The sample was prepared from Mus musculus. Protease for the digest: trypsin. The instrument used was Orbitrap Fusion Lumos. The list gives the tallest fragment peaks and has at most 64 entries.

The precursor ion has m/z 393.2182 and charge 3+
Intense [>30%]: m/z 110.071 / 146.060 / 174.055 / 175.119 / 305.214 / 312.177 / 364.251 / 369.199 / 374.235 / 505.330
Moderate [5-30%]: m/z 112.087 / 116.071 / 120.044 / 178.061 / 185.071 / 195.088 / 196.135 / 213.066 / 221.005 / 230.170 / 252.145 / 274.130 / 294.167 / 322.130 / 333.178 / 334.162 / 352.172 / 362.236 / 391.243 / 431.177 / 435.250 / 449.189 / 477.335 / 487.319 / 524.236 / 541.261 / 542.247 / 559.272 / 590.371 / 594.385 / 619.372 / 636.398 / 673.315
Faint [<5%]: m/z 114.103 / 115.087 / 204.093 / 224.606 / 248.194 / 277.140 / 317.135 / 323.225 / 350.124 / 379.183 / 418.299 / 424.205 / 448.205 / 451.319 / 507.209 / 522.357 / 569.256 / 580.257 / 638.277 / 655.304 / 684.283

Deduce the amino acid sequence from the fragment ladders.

Precursor m/z = 393.2182, charge = 3+, neutral mass = 1176.633 Da.

y ions: C-terminus first, starting mass water plus a proton (19.018):
y1 175.119: +156.101 = R
y2 312.177: +137.058 = H
y3 369.199: +57.022 = G
y4 559.272: +190.073 = W(+3.99)
y5 673.315: +114.043 = N
Difference between MH+ and the last y ion: 504.33 = perhaps L/I + S, or T + V, after taking off the terminal +304.21 (order unknown)

b-ion series, N-terminus onward, starting at 1.007 (a proton):
b2 505.330: +504.323 = perhaps L/I + S, or T + V, after taking off the terminal +304.21 (order unknown)
b3 619.372: +114.042 = N

The steps fix [504.323 Da]NW[Trp->Kynurenin]GHR, where a mass stands for residues that they leave open.

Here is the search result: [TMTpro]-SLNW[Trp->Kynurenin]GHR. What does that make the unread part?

504.323 = [TMTpro]-SL (calculated 504.323)
Whole peptide: calculated 1176.632 Da, measured 1176.633.

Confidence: 0.90
Matched peaks: 110.071 -> immonium H; 112.087 -> immonium R-NH3; 175.119 -> y1; 195.088 -> internal GH; 294.167 -> y2-H2O; 305.214 -> cleaved tag; 312.177 -> y2; 352.172 -> y3-NH3; 364.251 -> a1; 369.199 -> y3; 477.335 -> a2; 487.319 -> b2-H2O; 505.330 -> b2; 541.261 -> y4-H2O; 542.247 -> y4-NH3; 559.272 -> y4; 619.372 -> b3; 673.315 -> y5